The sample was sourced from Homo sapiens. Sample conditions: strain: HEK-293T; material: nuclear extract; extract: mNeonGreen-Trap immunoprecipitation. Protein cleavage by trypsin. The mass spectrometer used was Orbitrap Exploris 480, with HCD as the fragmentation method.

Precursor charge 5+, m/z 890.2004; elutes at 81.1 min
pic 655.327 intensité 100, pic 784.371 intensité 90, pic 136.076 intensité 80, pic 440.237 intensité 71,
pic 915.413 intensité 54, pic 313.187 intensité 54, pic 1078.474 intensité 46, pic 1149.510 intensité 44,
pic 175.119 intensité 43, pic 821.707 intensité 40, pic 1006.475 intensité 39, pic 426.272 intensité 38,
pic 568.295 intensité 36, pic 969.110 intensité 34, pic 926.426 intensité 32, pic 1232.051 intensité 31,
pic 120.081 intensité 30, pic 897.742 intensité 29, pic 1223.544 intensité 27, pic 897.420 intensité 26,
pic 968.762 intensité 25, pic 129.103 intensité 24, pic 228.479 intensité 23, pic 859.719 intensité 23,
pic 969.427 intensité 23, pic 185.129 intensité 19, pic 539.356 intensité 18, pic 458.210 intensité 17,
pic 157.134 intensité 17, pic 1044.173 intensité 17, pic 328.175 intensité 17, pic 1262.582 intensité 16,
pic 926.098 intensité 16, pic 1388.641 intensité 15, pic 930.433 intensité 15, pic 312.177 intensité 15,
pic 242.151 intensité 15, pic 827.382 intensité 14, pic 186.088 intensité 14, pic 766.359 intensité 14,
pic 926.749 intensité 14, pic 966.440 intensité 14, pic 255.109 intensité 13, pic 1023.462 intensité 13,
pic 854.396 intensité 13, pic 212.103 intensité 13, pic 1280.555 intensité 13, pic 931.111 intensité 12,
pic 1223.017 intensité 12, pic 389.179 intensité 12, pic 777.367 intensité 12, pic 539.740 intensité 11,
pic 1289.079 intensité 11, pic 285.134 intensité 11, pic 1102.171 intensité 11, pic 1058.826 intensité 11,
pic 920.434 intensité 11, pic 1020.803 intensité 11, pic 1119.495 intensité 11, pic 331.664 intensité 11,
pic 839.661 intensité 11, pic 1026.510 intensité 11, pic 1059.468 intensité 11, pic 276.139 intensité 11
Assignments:
mz,ion
175.119,y_1 +R
312.177,y_2 +H
440.237,y_4 +GA
568.295,y_5 +Q
655.327,y_6 +S
784.371,y_7 +E
915.413,y_8 +M
458.210,y_8²⁺
1078.474,y_9 +Y
539.740,y_9²⁺
1149.510,y_10 +A
1262.582,y_11 +I
1388.641,y_23²⁺
926.098,y_23³⁺
1020.803,y_25³⁺ +FH
1102.171,y_27³⁺ +MI
186.088,b_2 +AN
276.139,y_5-NH3²⁺
766.359,y_7-H2O
1119.495,b_20-H2O²⁺
157.134,int(IA-CO)
185.129,int(IA)
212.103,int(NP)
285.134,int(FH)
120.081,imm. F
136.076,imm. Y
926.426,y_23³⁺ iso1
Candidates:
* ANCAQNPNCNIMIFHPTKEEFNDFDKYIAYMESQGAHR | 90%
Mods: none
Intensity explained: 54%
Bond coverage: 14 of 37
Protein: Lysine-specific demethylase 4D (KDM4D, Q6B0I6)
Species: Homo sapiens
Precursor neutral mass: 4445.966 Da